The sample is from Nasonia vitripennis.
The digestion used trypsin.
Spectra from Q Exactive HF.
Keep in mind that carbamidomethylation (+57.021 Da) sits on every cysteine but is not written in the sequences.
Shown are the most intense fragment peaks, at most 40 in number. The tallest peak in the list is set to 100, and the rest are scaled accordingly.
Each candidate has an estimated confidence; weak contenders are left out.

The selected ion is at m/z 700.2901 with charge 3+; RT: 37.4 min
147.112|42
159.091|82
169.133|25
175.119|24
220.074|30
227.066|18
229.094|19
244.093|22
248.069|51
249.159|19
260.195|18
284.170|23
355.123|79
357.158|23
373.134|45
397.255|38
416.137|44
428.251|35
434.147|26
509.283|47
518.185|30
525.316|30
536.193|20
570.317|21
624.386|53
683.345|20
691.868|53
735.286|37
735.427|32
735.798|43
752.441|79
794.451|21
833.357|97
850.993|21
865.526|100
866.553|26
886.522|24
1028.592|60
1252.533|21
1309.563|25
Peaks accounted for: 147.112 (y1 +K), 284.170 (y2 +H), 509.283 (y4 +PQ), 1252.533 (y10), 1309.563 (y11 +G), 735.286 (y12++ +C), 833.357 (y14++ +PV), 248.069 (b2 +CS), 434.147 (b3 +W), 416.137 (b3-H2O), 220.074 (a2), 357.158 (internal PVC), 159.091 (immonium W)
Proposed peptides:
1. CSWPVCGPECENNPQHK [99%]
PTMs: only the fixed ones; Elemental formula: C86H127N27O29S3; Source protein: SET domain-containing protein (A0A7M7Q026); Stretches of unproven order: C1-S2, P4-V5, P8-N13, P14-Q15
Likely also present: EDQYLQVQHLK (2+, m/z 700.86): 260.195 (y2), 373.134 (b3), 397.255 (y3), 525.316 (y4), 536.193 (b4), 752.441 (y6), 865.526 (y7), 1028.592 (y8)